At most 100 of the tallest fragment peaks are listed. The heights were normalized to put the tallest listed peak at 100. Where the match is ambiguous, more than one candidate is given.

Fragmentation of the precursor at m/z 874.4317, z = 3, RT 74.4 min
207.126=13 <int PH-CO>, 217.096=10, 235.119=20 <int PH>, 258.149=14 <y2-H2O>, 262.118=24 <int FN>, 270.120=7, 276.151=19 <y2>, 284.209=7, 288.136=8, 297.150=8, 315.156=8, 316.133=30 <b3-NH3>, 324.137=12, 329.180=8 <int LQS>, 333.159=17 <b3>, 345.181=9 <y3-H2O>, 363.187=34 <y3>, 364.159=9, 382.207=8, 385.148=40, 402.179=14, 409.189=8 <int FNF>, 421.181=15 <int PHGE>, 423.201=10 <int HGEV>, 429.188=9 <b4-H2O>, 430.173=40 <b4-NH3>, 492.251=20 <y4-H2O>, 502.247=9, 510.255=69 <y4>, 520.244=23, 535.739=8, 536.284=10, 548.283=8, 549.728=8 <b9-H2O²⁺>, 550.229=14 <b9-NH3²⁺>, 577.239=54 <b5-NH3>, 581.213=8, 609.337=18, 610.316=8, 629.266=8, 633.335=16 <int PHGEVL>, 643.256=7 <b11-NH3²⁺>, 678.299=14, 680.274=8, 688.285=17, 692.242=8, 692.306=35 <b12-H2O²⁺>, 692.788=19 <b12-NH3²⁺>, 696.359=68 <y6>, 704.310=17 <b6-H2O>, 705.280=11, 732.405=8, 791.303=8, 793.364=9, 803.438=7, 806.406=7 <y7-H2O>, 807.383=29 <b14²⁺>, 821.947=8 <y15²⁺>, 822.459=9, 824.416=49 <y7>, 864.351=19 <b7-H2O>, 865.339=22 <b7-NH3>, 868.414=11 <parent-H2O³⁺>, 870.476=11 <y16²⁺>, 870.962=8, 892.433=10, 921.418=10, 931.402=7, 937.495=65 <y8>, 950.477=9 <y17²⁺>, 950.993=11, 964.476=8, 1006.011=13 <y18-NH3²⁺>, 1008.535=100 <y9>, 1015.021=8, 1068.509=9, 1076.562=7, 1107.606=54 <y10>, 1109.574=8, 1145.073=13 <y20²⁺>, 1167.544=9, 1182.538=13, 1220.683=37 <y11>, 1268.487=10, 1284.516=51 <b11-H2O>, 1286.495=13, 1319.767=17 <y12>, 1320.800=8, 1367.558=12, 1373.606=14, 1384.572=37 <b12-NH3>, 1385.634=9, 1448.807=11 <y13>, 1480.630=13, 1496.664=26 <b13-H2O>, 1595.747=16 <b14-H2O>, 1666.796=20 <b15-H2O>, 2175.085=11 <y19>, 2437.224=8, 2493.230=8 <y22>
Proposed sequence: QGFNFQC(cam)PHGEVLVALQSVFSEK (confidence 99%)
PTMs: carbamidomethylation on C7 | Molecular formula: C118H177N31O35S | Error: -0.4 ppm | Matched intensity: 70% | Bond coverage: 17 of 22 | Protein's organism: Oncorhynchus mykiss | Residues the ladder does not order: G2-F3, F5-Q6, H9-G10, S18-V19, E22-K23

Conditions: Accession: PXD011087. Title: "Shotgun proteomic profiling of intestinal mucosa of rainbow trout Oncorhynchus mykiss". Taxonomy: Oncorhynchus mykiss. Conditions of this sample: material: posterior intestinal mucosa; treatment: mock exposure (sterile tryptic soya broth); time: 3 days post exposure; extract: FASP tryptic digest. For digestion, trypsin was used. Analysis was carried out on TripleTOF 5600.